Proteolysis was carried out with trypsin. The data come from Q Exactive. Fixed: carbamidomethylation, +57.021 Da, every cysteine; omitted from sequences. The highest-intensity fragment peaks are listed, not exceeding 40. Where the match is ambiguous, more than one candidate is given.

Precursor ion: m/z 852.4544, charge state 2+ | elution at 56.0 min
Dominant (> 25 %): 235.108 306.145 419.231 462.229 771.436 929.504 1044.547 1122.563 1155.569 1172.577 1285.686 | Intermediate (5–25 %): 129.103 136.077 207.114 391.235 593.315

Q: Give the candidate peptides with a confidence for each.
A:
#1 AYAILQDGTPLVTGER [0.99]

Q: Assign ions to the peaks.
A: 306.145 is b3, 1285.686 is y12, 771.436 is y7, 1172.577 is y11, 235.108 is b2, 929.504 is y9, 1044.547 is y10, 1155.569 is y11-NH3, 419.231 is b4, 462.229 is y4, 207.114 is a2, 136.077 is imm. Y, 391.235 is a4